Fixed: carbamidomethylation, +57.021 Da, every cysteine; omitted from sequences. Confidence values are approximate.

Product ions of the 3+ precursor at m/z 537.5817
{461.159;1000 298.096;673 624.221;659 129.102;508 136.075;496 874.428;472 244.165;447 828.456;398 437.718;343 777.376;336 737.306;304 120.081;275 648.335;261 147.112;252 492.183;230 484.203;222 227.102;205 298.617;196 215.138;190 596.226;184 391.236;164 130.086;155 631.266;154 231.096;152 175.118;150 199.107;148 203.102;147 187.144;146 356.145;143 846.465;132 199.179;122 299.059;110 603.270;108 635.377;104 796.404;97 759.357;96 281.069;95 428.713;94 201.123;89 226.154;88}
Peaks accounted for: y1 = 147.11; y2 = 244.17; y3 = 391.24; y5 = 648.34; y6 = 777.38; y7 = 874.43; y7^2 = 437.72; b2 = 298.10; b3 = 461.16; b4 = 624.22; b5 = 737.31; y1-H2O = 129.10; y1-NH3 = 130.09; y2-H2O = 226.15; y7-H2O^2 = 428.71; a4 = 596.23; internal-PE-CO = 199.11; internal-PE = 227.10; internal-PEE = 356.15; internal-PEEQ = 484.20; imm. F = 120.08; imm. Y = 136.08
Peptide candidates:
1. CHYYLPEEQFPK (confidence 0.99)
Formula: C75H103N17O21S; Theoretical neutral mass: 1609.7235 Da; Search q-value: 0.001; Species: Mus musculus; Residues whose order the peaks leave open: C1-H2, E8-Q9

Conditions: Organism of origin: Mus musculus. Proteins were proteolysed with trypsin. Fragmentation was carried out by HCD, with Q Exactive Plus as the instrument.